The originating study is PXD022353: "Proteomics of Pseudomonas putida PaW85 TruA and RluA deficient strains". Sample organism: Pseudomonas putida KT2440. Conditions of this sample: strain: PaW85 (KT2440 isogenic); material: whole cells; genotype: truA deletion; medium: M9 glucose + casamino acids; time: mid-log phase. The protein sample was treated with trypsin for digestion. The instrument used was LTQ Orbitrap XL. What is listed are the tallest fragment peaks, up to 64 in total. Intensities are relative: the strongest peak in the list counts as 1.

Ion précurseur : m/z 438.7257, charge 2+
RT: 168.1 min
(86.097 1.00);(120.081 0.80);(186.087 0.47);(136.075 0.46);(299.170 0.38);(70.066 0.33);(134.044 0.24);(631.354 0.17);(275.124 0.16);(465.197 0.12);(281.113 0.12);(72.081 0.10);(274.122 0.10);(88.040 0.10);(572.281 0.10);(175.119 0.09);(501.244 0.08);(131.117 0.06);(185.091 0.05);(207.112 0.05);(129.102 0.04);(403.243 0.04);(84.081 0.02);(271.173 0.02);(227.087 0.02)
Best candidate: ANIIPSFD [0.99]
PTMs: none
Formula: C40H61N9O13
Mass error: -2.3 ppm
Cleavages seen: 5 of 7
Source protein: Ribosome maturation factor RimP (rimP, Q88DV5)
Residues: 151-158
Protein's organism: Pseudomonas putida
Measured neutral mass: 875.437 Da
Order not shown by the fragments: A1-N2, P5-S6
Peak annotations:
134.044: y1
281.113: y2
465.197: y4
186.087: b2
299.170: b3
271.173: a3
185.091: internal PS
70.066: imm. P
86.097: imm. L/I
88.040: imm. D
120.081: imm. F